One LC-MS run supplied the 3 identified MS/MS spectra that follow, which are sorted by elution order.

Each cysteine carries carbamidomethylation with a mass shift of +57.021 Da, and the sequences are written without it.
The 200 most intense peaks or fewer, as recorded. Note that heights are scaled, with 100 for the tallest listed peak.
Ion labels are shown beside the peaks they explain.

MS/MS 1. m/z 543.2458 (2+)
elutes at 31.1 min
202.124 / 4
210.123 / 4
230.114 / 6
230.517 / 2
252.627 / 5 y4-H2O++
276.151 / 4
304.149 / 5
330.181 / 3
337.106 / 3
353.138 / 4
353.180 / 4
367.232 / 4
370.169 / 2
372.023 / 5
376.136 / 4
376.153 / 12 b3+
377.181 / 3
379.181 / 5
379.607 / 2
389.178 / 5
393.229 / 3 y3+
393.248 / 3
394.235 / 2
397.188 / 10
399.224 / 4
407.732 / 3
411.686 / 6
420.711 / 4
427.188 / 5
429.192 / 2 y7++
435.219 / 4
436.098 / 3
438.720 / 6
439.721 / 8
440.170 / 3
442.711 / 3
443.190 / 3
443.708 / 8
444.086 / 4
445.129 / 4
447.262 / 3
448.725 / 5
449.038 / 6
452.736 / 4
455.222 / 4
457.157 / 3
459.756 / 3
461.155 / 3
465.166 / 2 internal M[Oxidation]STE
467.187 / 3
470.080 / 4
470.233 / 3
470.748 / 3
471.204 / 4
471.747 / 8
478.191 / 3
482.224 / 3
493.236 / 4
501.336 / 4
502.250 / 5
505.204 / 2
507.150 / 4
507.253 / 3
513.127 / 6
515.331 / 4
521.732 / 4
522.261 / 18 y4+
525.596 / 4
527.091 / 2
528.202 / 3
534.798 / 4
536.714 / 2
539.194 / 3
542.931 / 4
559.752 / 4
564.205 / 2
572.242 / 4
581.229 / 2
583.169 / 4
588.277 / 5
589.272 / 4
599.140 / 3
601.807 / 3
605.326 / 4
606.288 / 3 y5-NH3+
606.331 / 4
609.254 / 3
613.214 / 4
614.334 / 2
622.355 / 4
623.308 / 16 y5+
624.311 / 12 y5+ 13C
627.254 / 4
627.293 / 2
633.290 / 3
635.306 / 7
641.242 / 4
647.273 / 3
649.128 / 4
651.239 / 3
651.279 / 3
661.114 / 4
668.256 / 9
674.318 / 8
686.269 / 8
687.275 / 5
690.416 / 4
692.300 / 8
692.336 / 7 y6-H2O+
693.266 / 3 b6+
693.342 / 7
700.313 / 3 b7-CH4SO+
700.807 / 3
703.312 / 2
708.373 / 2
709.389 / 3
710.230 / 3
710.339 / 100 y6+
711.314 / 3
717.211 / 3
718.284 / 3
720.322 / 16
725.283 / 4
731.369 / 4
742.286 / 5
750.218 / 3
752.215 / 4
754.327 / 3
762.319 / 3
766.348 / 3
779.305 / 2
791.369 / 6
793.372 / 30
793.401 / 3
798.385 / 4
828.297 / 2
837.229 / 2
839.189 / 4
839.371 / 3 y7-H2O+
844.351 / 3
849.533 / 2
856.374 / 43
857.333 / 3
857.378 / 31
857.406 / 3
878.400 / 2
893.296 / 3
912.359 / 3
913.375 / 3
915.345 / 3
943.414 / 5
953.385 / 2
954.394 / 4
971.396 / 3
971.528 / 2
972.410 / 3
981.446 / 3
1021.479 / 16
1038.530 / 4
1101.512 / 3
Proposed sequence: DLM[Oxidation]STEAFR
Probability: 0.90
Lower-ranked matches: none in contention
Molecular formula: C45H72N12O17S
Explained intensity: 22%
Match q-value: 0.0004
Order not fixed by the main ion series: D1-L2, A7-R9

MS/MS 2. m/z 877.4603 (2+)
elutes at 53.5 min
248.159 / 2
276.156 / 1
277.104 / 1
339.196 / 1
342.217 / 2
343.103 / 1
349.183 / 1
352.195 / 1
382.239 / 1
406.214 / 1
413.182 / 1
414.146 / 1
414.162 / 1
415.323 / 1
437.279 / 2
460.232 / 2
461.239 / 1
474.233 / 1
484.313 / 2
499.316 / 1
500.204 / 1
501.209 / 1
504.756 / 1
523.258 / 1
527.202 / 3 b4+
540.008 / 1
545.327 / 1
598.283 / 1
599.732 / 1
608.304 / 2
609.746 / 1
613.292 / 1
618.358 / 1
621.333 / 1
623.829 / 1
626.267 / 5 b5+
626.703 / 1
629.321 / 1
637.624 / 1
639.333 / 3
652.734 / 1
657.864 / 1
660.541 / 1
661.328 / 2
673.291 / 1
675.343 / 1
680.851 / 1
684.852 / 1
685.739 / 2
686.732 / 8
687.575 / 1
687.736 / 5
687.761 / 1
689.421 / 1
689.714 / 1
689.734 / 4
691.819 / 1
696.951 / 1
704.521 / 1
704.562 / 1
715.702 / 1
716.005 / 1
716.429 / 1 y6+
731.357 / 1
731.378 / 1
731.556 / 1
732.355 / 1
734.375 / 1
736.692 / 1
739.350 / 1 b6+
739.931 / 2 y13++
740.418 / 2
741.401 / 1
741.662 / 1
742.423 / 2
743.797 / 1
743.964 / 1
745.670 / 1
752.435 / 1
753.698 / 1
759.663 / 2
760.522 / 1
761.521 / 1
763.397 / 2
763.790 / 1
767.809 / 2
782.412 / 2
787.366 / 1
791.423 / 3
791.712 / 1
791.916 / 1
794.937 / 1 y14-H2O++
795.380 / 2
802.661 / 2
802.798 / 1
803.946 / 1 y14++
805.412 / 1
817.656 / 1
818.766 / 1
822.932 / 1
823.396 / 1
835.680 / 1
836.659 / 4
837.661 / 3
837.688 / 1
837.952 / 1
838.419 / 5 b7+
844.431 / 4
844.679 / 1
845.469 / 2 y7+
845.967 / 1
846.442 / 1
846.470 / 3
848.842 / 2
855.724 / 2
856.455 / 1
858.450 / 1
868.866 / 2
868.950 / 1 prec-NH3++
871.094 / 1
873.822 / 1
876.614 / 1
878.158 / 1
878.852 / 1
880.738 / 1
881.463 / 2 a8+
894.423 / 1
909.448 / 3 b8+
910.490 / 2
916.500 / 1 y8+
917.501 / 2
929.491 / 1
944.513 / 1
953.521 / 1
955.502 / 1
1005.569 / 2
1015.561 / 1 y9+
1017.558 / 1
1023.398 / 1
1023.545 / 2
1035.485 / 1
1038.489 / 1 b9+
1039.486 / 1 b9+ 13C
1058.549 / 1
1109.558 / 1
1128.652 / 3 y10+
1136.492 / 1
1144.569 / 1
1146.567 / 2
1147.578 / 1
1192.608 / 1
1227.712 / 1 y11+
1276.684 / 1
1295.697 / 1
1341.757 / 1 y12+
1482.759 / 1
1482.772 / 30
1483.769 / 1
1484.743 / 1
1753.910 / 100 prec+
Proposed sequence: M[Oxidation]QHNVLVAEVTQQLK
Probability: 0.90
Lower-ranked matches: none in contention
Molecular formula: C75H128N22O24S
Explained intensity: 40%
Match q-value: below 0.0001
Order not fixed by the main ion series: V10-K15

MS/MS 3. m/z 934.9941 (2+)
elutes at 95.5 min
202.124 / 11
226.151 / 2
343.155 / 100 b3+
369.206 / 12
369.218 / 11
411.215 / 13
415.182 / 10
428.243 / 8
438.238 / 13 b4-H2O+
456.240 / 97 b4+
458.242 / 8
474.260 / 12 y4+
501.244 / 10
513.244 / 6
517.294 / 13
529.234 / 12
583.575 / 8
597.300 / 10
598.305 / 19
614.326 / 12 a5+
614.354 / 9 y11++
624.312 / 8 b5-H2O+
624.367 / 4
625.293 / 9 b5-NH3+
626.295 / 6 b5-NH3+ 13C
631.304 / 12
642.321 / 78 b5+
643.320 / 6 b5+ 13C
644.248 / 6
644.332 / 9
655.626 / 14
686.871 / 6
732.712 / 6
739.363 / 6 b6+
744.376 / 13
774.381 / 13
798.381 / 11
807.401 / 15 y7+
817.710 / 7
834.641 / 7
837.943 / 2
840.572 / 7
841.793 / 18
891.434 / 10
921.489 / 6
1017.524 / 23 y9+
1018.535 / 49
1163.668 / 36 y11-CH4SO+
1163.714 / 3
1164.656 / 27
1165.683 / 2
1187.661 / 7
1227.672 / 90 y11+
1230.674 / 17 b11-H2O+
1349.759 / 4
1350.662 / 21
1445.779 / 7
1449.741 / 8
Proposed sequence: DLNLWPLPLSVM[Oxidation]TTPR
Probability: 0.90
Lower-ranked matches: none in contention
Molecular formula: C85H137N21O24S
Explained intensity: 55%
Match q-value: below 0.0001
Order not fixed by the main ion series: D1-N3, P8-L9, S10-M12, T13-R16

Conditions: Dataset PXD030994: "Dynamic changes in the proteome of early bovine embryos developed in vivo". In terms of species, the sample is from Bos taurus. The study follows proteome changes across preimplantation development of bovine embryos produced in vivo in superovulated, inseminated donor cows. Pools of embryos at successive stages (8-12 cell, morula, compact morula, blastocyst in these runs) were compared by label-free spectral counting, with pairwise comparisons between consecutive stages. Sample details: strain: Holstein (donor dams); material: pooled embryos; setting: developed in vivo; time: blastocyst. Digestion enzyme: trypsin. The peptides were measured on timsTOF Pro.